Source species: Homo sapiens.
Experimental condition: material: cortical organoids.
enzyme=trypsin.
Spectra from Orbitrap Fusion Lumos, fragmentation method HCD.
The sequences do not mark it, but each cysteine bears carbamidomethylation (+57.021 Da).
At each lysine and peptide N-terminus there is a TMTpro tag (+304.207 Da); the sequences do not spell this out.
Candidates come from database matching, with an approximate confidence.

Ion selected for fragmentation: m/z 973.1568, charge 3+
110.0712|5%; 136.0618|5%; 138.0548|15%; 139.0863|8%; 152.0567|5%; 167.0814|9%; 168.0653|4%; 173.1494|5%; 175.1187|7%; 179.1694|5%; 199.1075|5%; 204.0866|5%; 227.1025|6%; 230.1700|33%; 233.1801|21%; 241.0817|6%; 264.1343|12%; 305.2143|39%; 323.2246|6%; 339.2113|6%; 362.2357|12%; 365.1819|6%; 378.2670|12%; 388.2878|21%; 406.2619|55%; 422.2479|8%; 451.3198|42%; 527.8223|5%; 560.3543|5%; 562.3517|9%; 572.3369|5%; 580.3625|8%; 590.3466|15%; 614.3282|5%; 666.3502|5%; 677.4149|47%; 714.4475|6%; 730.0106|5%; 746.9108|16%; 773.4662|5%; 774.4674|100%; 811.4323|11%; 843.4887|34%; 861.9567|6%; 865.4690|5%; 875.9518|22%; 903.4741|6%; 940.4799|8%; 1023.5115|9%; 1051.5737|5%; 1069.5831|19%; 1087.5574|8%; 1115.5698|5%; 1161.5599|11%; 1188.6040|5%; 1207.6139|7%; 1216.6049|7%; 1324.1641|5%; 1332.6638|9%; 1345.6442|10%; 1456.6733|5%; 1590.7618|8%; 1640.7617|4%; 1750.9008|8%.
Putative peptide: TPSPKEEDEEPES(ph)PPEK
Match probability: 99%
Mods: phosphorylation on S13; Calculated monoisotopic mass: 2916.4463 Da; Error: +0.8 ppm; Cleavages seen: 10 of 16; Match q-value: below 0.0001; Protein match: Nuclear ubiquitous casein and cyclin-dependent kinase substrate 1 (NUCKS1, Q9H1E3); Position in protein: 202-218; Precursor neutral mass: 2916.449 Da
Explained peaks: internal-EP-CO 199.11, internal-EP 227.10, whole tag 305.21, y_3++ 339.21, a_1 378.27, b_1 406.26, y_5-H3PO4++ 422.25, y_1 451.32, b_5++ 560.35, a_3 562.35, b_3-H2O 572.34, y_2 580.36, b_3 590.35, y_3 677.41, internal-PSPK 714.45, b_8++ 746.91, y_4 774.47, b_9++ 811.43, y_5-H3PO4 843.49, b_10++ 875.95, internal-PKEED 903.47, b_13-H3PO4++ 1023.51, y_7-H3PO4 1069.58, y_14-H3PO4++ 1115.57, y_16-H3PO4++ 1207.61, b_10 1750.90